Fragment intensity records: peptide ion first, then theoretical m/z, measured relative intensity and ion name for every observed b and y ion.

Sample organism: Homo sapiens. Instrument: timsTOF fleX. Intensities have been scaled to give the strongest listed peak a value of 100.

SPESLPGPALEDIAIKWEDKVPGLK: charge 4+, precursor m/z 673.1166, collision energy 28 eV
#1 314.135	54 = b_3
#2 401.167	25 = b_4
#3 414.271	41 = y_4
#4 514.251	78 = b_5
#5 600.343	55 = y_10++
#6 641.434	29 = y_6
#7 656.885	60 = y_11++
#8 668.325	45 = b_7
#9 692.403	100 = y_12++
#10 748.945	52 = y_13++
#11 756.461	33 = y_7
#12 806.459	54 = y_14++
#13 836.415	64 = b_9
#14 870.980	52 = y_15++
#15 885.504	38 = y_8
#16 927.522	44 = y_16++
#17 949.499	30 = b_10
#18 963.041	38 = y_17++
#19 1040.078	52 = y_19++
#20 1071.583	47 = y_9
#21 1088.604	9 = y_20++
#22 1193.568	38 = b_12

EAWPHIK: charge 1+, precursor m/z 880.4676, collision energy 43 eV
#1 387.166	44 = b_3
#2 397.256	31 = y_3
#3 494.309	70 = y_4
#4 621.278	38 = b_5
#5 680.388	29 = y_5
#6 734.362	100 = b_6

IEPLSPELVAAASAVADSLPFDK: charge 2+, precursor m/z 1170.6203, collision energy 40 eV
#1 540.303	100 = b_5
#2 619.345	33 = y_5
#3 892.441	16 = y_8
#4 991.509	72 = y_9
#5 1191.662	72 = b_12

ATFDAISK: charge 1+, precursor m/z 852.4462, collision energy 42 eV
#1 347.229	26 = y_3
#2 418.266	45 = y_4
#3 435.187	99 = b_4
#4 506.225	100 = b_5
#5 533.293	51 = y_5
#6 619.309	73 = b_6
#7 680.361	23 = y_6
#8 706.341	45 = b_7
#9 781.409	44 = y_7

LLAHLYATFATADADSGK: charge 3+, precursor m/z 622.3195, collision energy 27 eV
#1 291.166	6 = y_3
#2 382.675	8 = y_8++
#3 406.193	18 = y_4
#4 418.193	11 = y_9++
#5 435.271	10 = b_4
#6 442.255	9 = b_8++
#7 477.230	16 = y_5
#8 491.727	10 = y_10++
#9 515.790	19 = b_9++
#10 542.251	9 = y_11++
#11 548.355	24 = b_5
#12 551.308	26 = b_10++
#13 592.257	76 = y_6
#14 601.832	10 = b_11++
#15 663.294	100 = y_7
#16 694.864	6 = b_13++
#17 711.419	13 = b_6
#18 730.383	8 = b_14++
#19 764.342	93 = y_8
#20 782.456	17 = b_7
#21 784.373	5 = y_15++
#22 819.892	7 = y_16++
#23 835.379	39 = y_9
#24 859.923	10 = b_17++
#25 876.434	8 = y_17++
#26 883.504	41 = b_8
#27 982.448	6 = y_10
#28 1030.572	16 = b_9
#29 1083.495	2 = y_11
#30 1101.609	7 = b_10
#31 1154.532	4 = y_12
#32 1202.657	6 = b_11

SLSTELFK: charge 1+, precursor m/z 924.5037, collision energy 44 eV
#1 288.155	92 = b_3
#2 294.181	67 = y_2
#3 518.246	79 = b_5
#4 536.308	27 = y_4
#5 631.330	62 = b_6
#6 637.356	100 = y_5
#7 724.388	86 = y_6
#8 778.398	75 = b_7

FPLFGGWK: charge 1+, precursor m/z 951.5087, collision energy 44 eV
#1 505.281	62 = b_4
#2 562.302	37 = b_5
#3 594.303	90 = y_5
#4 619.324	85 = b_6
#5 707.388	87 = y_6
#6 804.440	49 = y_7
#7 805.403	100 = b_7

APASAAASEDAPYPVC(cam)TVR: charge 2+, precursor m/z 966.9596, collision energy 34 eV
#1 731.387	49 = y_6
#2 871.379	81 = b_10
#3 942.416	54 = b_11
#4 991.503	100 = y_8
#5 1062.540	14 = y_9
#6 1177.567	25 = y_10
#7 1393.642	52 = y_12
#8 1659.732	11 = b_17

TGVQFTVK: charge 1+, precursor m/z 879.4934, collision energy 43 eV
#1 347.229	51 = y_3
#2 386.203	100 = b_4
#3 494.297	63 = y_4
#4 533.272	72 = b_5
#5 622.356	29 = y_5
#6 634.320	99 = b_6
#7 733.388	95 = b_7

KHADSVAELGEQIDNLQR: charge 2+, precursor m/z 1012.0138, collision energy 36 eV
#1 530.305	100 = y_4
#2 951.489	35 = b_9
#3 1015.517	77 = y_8
#4 1072.538	88 = y_9
#5 1185.622	29 = y_10

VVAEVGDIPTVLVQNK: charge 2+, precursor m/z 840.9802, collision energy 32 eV
#1 270.181	30 = b_3
#2 389.214	29 = y_3
#3 399.224	47 = b_4
#4 488.283	40 = y_4
#5 498.292	81 = b_5
#6 555.314	41 = b_6
#7 601.367	33 = y_5
#8 670.341	26 = b_7
#9 700.435	5 = y_6
#10 783.425	98 = b_8
#11 801.483	5 = y_7
#12 898.536	100 = y_8
#13 981.525	12 = b_10
#14 1011.620	22 = y_9
#15 1080.594	26 = b_11
#16 1126.647	16 = y_10
#17 1183.668	25 = y_11
#18 1193.678	14 = b_12
#19 1282.737	16 = y_12
#20 1292.746	5 = b_13
#21 1411.779	12 = y_13

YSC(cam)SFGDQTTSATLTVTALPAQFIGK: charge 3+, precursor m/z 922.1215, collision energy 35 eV
#1 464.287	43 = y_4
#2 730.430	80 = y_14++
#3 760.435	100 = y_7
#4 873.519	20 = y_8
#5 944.556	66 = y_9
#6 945.341	45 = b_8
#7 1045.604	29 = y_10
#8 1177.616	11 = y_23++

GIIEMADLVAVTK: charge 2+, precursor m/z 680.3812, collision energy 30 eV
#1 248.160	37 = y_2
#2 284.197	60 = b_3
#3 347.229	39 = y_3
#4 413.239	96 = b_4
#5 418.266	92 = y_4
#6 544.280	41 = b_5
#7 615.317	92 = b_6
#8 630.419	87 = y_6
#9 730.344	53 = b_7
#10 745.445	48 = y_7
#11 816.483	57 = y_8
#12 942.496	53 = b_9
#13 947.523	100 = y_9
#14 1076.566	81 = y_10
#15 1189.650	44 = y_11

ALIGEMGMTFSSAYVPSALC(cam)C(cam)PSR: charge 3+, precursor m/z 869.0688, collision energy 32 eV
#1 359.204	36 = y_3
#2 519.234	33 = y_4
#3 524.239	97 = y_9++
#4 573.773	59 = y_10++
#5 615.317	100 = b_6
#6 655.305	42 = y_11++
#7 679.265	20 = y_5
#8 690.824	67 = y_12++
#9 792.349	52 = y_6
#10 803.379	40 = b_8
#11 863.386	26 = y_7
#12 904.427	39 = b_9
#13 950.418	22 = y_8
#14 1047.471	75 = y_9
#15 1051.495	47 = b_10
#16 1138.527	27 = b_11
#17 1146.539	11 = y_10
#18 1225.559	32 = b_12
#19 1296.596	46 = b_13
#20 1309.603	74 = y_11
#21 1459.660	34 = b_14